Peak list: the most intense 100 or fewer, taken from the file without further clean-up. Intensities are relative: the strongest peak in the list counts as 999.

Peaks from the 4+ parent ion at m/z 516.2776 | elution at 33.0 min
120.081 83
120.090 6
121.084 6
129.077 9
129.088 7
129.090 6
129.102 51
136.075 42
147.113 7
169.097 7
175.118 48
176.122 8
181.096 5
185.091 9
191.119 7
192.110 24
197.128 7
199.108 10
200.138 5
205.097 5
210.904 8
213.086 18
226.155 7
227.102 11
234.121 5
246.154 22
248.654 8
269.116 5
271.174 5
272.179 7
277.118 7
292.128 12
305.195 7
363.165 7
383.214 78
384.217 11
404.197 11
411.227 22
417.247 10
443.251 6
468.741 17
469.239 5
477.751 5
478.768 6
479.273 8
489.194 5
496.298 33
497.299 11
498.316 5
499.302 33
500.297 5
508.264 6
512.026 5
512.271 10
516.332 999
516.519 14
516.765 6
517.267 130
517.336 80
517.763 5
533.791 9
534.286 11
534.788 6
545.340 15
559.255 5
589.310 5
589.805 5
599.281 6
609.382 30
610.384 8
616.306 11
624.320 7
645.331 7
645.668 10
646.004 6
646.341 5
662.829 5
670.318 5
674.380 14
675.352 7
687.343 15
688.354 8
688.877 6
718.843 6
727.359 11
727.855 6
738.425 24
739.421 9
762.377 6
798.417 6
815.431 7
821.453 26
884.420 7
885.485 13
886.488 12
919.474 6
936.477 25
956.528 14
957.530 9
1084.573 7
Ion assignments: y1 +R = 175.118, y2 +A = 246.154, y3 +H = 383.214, y3^2+ = 192.110, y4 +I = 496.298, y4^2+ = 248.654, y5 +L = 609.382, y5^2+ = 305.195, y6 +E = 738.425, y7 +F = 885.485, y7^2+ = 443.251, y8 +A = 956.528, y8^2+ = 478.768, y9 +Q = 1084.573, y10^2+ +Y = 624.320, y16^3+ = 645.331, b2 +KP = 226.155, b5 +ENF = 616.306, b6 +A = 687.343, b7 +K = 815.431, b10^2+ +YQA = 589.310, b11^2+ +F = 662.829, b12^2+ +E = 727.359, y4-NH3 = 479.273, y9-H2O^2+ = 533.791, y9-NH3^2+ = 534.286, b3-H2O^2+ = 169.097, b5-NH3 = 599.281, b6-NH3 = 670.318, b7-NH3 = 798.417, b12-NH3^2+ = 718.843, precursor-NH3^4+ = 512.026, internal PE-CO = 199.108, internal AK = 200.138, internal PE = 227.102, internal FE = 277.118, internal YQ = 292.128, internal YQA = 363.165, F immonium = 120.081, Y immonium = 136.075, F immonium M+1 = 121.084, y1 M+1 = 176.122, y3 M+1 = 384.217, y4 M+1 = 497.299, y9-NH3^2+ M+1 = 534.788, y5 M+1 = 610.384, y16^3+ M+1 = 645.668, y16^3+ M+2 = 646.004, y16^3+ M+3 = 646.341, b12^2+ M+1 = 727.855, y7 M+1 = 886.488, y8 M+1 = 957.530
Suggested sequence: KPENFAKYQAFELIHAR - almost certain
Modified residues: none | Intensity explained: 30% | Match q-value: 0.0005 | Order not shown by the fragments: E3-F5

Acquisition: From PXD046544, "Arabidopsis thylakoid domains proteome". The sample derives from Arabidopsis thaliana. Sample conditions: strain: Col-0; genotype: wild type; material: thylakoid grana fraction. The protease here was trypsin. Fragment spectra were generated by HCD and measured on Q Exactive.